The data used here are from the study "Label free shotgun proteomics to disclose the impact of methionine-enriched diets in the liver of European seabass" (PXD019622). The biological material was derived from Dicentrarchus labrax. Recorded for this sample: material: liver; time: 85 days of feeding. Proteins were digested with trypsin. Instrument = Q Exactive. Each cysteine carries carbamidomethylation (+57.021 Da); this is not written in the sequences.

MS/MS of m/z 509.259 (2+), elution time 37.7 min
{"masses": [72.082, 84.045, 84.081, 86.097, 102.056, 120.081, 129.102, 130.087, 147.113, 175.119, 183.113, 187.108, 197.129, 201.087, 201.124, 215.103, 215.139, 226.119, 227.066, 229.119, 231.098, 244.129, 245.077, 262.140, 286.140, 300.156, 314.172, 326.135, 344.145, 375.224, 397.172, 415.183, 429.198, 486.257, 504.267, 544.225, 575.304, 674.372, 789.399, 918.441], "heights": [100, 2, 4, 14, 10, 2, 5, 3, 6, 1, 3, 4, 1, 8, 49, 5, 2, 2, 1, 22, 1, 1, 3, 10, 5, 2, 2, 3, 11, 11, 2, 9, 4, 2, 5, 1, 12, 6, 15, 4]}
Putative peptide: VEDVAELDK
Confidence: 99%
Modified residues: none
Monoisotopic mass: 1016.5026 Da
Intensity explained: 95%
Backbone bonds with an ion: 8 of 8
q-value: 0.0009
Source protein: Alpha-1,4 glucan phosphorylase (pygl, A0A8C4IMS3)
Position in protein: 753-761
Observed mass: 1016.503 Da
Fragment assignments: y1 = 147.113, y2 = 262.140, y3 = 375.224, y4 = 504.267, y5 = 575.304, y6 = 674.372, y7 = 789.399, y8 = 918.441, b2 = 229.119, b3 = 344.145, y1-H2O = 129.102, y1-NH3 = 130.087, y2-H2O = 244.129, y4-H2O = 486.257, b3-H2O = 326.135, a2 = 201.124, DV-CO internal = 187.108, AE internal = 201.087, DV internal = 215.103, ED-H2O internal = 227.066, ED internal = 245.077, DVA internal = 286.140, VAE internal = 300.156, AEL internal = 314.172, EDVA internal = 415.183, AELD internal = 429.198, imm. V = 72.082, imm. E-H2O = 84.045, imm. K-NH3 = 84.081, imm. L/I = 86.097, imm. E = 102.056